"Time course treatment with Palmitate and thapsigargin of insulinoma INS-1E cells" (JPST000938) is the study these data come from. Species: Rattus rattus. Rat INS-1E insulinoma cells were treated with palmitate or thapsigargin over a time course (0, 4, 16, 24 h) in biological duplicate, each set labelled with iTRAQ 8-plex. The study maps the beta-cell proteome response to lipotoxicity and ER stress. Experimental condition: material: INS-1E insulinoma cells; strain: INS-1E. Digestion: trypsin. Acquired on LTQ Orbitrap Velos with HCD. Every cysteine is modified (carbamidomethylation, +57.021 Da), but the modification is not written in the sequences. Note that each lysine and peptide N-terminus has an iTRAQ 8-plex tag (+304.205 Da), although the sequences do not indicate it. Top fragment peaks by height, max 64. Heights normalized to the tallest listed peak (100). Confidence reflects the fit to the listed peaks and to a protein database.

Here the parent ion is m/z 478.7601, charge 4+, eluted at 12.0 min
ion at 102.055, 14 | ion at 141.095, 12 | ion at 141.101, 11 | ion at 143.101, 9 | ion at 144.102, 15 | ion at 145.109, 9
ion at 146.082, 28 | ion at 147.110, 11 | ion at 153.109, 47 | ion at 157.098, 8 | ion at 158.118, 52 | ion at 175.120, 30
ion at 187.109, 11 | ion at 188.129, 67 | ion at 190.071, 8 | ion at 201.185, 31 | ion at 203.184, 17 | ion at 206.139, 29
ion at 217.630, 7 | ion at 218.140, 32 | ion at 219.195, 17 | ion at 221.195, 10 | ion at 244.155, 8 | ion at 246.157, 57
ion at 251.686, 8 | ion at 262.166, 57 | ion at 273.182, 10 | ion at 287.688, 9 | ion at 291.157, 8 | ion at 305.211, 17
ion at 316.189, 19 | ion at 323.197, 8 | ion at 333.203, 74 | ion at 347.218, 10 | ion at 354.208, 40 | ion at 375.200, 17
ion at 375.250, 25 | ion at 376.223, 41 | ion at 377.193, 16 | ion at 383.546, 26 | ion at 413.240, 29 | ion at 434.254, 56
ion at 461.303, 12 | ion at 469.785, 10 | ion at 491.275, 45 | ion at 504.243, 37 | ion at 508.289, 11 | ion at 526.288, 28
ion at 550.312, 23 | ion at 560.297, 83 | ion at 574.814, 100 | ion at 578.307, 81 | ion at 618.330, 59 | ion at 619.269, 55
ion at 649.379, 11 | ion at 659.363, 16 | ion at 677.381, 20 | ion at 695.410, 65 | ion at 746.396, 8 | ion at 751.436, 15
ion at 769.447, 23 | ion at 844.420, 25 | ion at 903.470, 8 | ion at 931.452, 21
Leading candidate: EGSVSPKDEEAR [near certain]
Modified residues: only the fixed ones; Formula: C66[13C]14H134N22[15N]2O29; Monoisotopic mass: 1911.0159 Da; Precursor error: -2.4 ppm; Explained intensity: 45%; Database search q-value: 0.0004; Precursor neutral mass: 1911.011 Da; Residues whose order the peaks leave open: none
Peak identities:
175.120  y(1)
246.157  y(2)
375.200  y(3)
504.243  y(4)
619.269  y(5)
526.288  y(6)^2
574.814  y(7)^2
383.546  y(7)^3
618.330  y(8)^2
434.254  b(1)
491.275  b(2)
578.307  b(3)
677.381  b(4)
560.297  b(3)-H2O
659.363  b(4)-H2O
746.396  b(5)-H2O
550.312  a(3)
649.379  a(4)
187.109  int. SV
903.470  int. PKDEE
102.055  E immonium
305.211  intact tag